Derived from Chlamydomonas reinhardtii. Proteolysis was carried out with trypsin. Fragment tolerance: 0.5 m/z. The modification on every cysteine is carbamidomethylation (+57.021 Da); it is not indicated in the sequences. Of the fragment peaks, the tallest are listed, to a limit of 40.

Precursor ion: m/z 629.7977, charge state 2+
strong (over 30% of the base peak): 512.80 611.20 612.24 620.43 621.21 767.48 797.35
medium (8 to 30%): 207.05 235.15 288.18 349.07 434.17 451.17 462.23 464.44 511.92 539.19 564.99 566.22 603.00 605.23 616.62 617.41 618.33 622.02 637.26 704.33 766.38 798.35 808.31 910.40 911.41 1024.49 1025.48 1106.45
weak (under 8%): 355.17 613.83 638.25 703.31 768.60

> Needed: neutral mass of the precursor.
Subtract 1.00728 from the m/z and multiply the result by 2: 1257.581 Da.

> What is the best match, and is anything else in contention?
#1 YANLCADYLR, 99%

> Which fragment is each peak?
ion	m/z
a2+	207.05
b2+	235.15
y2+	288.18
b3+	349.07
a4+ or y3-NH3+	434.17
y3+	451.17
b4+	462.23
y8++	512.80
y9-H2O++	539.19
y4+	566.22
b5-NH3+	605.23
precursor-H2O++	621.21
y5+	637.26
y5+ iso1	638.25
y6+	797.35
y6+ iso1	798.35
b7+	808.31
y7+	910.40
y7+ iso1	911.41
y8+	1024.49
y8+ iso1	1025.48

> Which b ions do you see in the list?
b2, b3, b4 and b7.

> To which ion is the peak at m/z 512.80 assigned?
The ion y8++ accounts for m/z 512.80: the last 8 residues (NLCADYLR), charge 2+.